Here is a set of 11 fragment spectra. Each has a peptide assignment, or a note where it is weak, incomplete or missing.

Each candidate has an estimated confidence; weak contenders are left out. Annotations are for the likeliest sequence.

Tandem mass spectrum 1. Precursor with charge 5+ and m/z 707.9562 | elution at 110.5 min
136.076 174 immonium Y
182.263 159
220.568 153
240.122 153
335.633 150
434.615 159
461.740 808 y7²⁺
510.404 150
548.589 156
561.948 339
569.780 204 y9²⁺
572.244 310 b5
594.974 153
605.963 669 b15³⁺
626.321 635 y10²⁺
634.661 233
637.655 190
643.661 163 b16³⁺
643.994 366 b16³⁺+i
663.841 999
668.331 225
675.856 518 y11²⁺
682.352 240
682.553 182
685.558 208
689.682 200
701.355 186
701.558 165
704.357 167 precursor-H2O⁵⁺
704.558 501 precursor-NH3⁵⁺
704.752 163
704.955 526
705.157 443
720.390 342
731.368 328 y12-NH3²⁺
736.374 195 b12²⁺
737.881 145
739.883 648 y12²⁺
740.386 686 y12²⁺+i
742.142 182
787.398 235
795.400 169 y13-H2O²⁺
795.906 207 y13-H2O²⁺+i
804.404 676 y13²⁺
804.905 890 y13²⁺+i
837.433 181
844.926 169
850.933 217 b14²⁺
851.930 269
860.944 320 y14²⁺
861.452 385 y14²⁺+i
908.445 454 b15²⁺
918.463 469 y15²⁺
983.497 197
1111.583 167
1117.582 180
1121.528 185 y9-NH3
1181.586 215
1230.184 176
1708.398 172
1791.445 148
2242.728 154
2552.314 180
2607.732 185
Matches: {"DRQGDWNTRTKITQDLEQVITDGLRRYEE": 0.90}
Error: -0.1 ppm
Order not shown by the fragments: D1-D5, W6-I12, T13-Q14, T21-D22, G23-E29

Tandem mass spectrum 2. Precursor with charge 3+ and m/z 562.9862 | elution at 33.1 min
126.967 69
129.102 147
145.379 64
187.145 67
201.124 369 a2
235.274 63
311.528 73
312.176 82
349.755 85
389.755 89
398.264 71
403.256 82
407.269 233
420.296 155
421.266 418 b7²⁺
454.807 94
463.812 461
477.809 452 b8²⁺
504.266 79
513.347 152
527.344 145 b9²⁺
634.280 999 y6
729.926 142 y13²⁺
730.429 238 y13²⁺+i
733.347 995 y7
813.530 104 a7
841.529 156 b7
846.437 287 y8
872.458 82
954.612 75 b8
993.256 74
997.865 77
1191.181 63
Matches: {"DIKRKSIIVGARDES": 0.90}
Error: -3.4 ppm
Order not shown by the fragments: D1-I2, K3-I7, G10-S15

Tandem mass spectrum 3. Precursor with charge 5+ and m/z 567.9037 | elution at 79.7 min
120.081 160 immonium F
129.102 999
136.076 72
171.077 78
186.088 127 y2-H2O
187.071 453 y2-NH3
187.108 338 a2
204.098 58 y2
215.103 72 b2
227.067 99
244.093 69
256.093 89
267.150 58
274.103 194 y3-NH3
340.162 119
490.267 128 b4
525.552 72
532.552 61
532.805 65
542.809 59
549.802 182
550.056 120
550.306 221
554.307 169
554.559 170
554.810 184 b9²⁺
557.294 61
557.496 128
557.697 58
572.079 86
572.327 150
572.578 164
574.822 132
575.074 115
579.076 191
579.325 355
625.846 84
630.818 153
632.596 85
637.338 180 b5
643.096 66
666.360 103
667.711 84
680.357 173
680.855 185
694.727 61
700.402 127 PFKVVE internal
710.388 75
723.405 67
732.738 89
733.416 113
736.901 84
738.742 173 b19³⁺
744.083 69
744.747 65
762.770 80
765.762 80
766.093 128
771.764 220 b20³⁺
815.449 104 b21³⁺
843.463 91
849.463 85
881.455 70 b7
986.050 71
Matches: {"DVKFFPFKVVEKNSKPHVSVMTSQG": 0.90}
Error: +1.1 ppm
Order not shown by the fragments: D1-V2, K3-F4, P6-F7, K8-V9, V10-S19, T22-S23, Q24-G25

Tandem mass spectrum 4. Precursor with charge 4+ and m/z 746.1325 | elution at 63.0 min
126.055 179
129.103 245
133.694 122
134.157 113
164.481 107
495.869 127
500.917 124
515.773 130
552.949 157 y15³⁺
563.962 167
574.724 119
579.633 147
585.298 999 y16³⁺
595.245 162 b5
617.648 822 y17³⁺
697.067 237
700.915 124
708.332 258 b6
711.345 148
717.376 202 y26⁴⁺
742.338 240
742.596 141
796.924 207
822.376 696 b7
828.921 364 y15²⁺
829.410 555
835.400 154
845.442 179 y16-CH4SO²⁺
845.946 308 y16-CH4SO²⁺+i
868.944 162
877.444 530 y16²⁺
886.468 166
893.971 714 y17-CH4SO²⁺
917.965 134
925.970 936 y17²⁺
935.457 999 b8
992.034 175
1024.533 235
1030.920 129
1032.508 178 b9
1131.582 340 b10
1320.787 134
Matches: {"DVHQDLNIPVPPPASAANEPNAKRQRM(ox)": 0.90}
Error: +2.4 ppm
Order not shown by the fragments: V2-D5, P13-M27

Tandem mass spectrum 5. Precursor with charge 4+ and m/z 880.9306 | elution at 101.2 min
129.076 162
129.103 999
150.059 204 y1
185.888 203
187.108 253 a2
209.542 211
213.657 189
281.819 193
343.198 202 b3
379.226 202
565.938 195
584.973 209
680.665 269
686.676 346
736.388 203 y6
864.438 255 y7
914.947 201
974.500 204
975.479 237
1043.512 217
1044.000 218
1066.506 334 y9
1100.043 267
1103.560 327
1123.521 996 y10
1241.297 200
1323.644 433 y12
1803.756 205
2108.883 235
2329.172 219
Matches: {"DVKFFENRANGQSKGFC(cam)VISLGSDQSIRMVM": 0.60}

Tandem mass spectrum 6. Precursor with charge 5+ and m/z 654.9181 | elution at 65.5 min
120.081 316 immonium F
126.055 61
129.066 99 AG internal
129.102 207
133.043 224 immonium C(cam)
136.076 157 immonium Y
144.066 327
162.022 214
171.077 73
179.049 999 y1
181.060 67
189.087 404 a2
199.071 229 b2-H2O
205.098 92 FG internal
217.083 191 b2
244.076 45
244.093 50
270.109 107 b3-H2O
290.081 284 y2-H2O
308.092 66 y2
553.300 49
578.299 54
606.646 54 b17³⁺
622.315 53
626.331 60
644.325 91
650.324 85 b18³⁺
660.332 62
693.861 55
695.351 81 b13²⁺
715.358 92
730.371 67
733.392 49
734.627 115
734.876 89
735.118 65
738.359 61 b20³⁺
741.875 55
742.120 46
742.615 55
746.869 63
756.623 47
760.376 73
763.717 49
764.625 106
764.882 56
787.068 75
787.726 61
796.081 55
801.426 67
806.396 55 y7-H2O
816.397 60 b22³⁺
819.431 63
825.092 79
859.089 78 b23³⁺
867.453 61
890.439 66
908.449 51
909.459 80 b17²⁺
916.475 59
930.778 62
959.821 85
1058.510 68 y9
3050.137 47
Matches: {"DTATAGHGRRTQHNVSKMYTFSKIFGAEC(cam)": 0.90}
Error: +2.5 ppm
Order not shown by the fragments: D1-T2, A3-H13, N14-K17, Y19-T20, F21-S22, I24-A27

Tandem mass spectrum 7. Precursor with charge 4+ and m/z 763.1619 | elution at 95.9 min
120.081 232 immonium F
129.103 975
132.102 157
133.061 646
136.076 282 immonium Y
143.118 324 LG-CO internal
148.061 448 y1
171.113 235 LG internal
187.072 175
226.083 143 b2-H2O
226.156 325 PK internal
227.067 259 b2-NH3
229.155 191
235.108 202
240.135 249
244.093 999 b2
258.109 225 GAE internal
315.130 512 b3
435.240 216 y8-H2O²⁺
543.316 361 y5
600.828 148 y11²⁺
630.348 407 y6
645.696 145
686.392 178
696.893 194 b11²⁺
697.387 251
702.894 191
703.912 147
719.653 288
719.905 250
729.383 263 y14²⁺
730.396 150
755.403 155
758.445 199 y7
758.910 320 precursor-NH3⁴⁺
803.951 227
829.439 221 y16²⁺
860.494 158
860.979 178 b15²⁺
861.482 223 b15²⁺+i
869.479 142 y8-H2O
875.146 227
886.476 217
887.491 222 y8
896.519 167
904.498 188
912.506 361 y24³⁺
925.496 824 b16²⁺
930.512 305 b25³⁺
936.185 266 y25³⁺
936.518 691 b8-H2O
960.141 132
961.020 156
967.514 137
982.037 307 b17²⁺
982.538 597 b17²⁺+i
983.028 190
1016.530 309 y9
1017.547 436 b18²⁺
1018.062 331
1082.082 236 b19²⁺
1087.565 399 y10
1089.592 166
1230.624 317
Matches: {"DQALELRKYFKSLGAEIAEEKSPKGIE": 0.99}
Error: +1.7 ppm
Order not shown by the fragments: D1-Q2, L4-K11, S12-L13, G14-A15, P23-G25

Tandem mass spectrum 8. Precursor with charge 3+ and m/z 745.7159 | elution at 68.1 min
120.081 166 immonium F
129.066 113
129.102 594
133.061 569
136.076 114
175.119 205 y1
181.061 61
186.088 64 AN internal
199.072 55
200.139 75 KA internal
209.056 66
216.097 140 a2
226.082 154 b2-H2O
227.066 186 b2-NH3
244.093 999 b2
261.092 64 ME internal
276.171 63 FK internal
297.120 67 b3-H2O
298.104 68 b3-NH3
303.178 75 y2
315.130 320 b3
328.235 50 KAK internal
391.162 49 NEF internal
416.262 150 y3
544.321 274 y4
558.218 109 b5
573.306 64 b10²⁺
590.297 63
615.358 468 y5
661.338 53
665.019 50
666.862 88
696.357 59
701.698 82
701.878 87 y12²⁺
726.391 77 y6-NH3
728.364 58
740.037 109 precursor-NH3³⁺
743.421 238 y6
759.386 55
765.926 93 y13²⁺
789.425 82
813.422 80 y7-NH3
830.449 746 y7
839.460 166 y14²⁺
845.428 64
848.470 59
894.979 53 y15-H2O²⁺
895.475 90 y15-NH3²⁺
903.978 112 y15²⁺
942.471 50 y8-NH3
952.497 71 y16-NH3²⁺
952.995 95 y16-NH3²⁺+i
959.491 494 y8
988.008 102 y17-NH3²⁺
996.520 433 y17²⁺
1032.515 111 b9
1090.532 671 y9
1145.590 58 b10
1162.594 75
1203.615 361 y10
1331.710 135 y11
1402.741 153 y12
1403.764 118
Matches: {"DQANEFKAKIMESQAQLQR": 0.90}
Error: +6.5 ppm
Order not shown by the fragments: D1-Q2

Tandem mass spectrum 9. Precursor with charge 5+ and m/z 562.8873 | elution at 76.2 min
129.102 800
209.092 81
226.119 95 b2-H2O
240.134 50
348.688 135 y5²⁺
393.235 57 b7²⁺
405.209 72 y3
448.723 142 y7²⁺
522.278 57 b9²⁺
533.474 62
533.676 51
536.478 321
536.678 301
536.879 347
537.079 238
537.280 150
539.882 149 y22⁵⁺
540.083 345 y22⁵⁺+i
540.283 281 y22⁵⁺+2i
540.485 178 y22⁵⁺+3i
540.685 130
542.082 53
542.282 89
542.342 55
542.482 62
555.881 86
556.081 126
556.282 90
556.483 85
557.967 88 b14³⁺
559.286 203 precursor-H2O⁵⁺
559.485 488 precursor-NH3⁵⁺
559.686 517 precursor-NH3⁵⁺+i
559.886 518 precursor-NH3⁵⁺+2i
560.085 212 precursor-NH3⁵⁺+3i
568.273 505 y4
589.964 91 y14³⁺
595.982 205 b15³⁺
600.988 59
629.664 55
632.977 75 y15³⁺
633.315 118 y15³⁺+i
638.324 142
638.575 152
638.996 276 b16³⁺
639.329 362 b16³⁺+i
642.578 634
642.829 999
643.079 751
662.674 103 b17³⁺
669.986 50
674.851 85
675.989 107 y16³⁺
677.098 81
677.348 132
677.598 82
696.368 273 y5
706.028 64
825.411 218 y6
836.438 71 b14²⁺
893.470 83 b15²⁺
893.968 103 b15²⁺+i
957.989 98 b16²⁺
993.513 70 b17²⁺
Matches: {"DKGRLSKEEIERMVNEAEKYRTE": 0.90}
Error: -1.0 ppm
Order not shown by the fragments: K2-K7, I10-V14, R21-E23

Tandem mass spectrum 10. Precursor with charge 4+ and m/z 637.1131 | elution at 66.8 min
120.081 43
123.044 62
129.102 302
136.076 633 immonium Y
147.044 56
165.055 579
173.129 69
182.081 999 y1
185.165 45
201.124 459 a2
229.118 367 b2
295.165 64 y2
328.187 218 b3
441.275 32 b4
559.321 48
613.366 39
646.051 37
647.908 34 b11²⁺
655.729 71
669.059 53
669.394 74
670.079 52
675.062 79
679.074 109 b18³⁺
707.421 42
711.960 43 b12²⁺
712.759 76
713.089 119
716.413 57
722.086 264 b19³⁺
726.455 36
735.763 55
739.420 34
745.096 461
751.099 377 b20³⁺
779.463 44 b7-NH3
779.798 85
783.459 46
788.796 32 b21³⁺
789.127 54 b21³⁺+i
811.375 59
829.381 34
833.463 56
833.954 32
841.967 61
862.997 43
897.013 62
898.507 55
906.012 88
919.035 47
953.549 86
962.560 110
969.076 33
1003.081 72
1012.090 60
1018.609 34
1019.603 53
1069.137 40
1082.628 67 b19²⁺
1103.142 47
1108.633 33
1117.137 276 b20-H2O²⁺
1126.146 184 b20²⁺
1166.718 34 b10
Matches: {"DIVIKNLEKIKKPRSSNAESLY": 0.90}
Error: -1.7 ppm
Order not shown by the fragments: D1-I2, K5-I10, P13-A18

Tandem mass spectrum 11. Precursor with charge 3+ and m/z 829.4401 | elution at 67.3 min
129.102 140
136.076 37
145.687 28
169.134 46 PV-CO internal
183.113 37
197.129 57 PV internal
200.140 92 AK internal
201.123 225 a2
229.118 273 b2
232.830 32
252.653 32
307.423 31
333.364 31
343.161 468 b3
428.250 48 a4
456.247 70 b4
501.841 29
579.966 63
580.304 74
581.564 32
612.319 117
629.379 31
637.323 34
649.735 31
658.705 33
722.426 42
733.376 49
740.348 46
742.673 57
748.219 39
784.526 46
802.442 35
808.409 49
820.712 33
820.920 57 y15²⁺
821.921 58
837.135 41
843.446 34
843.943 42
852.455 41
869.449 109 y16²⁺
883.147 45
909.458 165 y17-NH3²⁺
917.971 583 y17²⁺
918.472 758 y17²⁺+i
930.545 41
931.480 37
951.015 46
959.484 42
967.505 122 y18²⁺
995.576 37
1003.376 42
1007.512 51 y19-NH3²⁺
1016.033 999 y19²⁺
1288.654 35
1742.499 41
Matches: {"DLNIPVPPPASAANEPNAKRQRM": 0.90}
Error: +5.0 ppm
Order not shown by the fragments: D1-L2, P9-M23

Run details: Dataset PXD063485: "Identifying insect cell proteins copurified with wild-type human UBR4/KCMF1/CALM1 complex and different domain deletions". The sample analysed here came from Trichoplusia ni. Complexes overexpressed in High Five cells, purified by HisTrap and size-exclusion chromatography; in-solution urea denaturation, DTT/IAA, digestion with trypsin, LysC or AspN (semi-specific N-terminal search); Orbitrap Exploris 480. Sample details: strain: High Five cells; material: purified recombinant human UBR4/KCMF1/CALM1 complex with copurified insect proteins; extract: HisTrap affinity and size-exclusion purification. Digestion of the proteins employed Asp-N. Acquisition: HCD on Orbitrap Exploris 480.